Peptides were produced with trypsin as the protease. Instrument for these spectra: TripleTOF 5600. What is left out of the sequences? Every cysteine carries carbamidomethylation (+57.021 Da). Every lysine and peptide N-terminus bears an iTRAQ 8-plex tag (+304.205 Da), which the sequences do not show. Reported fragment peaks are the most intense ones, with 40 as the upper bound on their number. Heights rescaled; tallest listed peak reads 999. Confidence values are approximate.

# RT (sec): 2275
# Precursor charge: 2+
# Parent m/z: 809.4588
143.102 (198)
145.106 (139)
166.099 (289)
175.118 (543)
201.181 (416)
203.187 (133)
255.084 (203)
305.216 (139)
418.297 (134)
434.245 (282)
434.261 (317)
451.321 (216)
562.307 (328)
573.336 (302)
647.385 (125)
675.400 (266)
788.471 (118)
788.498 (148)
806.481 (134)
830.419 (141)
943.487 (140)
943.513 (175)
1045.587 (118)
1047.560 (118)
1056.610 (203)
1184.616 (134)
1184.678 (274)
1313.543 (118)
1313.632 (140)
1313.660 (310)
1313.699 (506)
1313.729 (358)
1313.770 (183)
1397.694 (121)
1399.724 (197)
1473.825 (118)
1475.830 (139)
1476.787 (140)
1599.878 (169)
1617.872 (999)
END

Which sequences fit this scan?
EQLIQEGLLDR (secure)

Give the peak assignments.
y1	175.118
b2	562.307
b1	434.261
y5	573.336
y10	1184.678
b3	675.400
y9	1056.610
y8	943.513
b4	788.471
b6	1045.587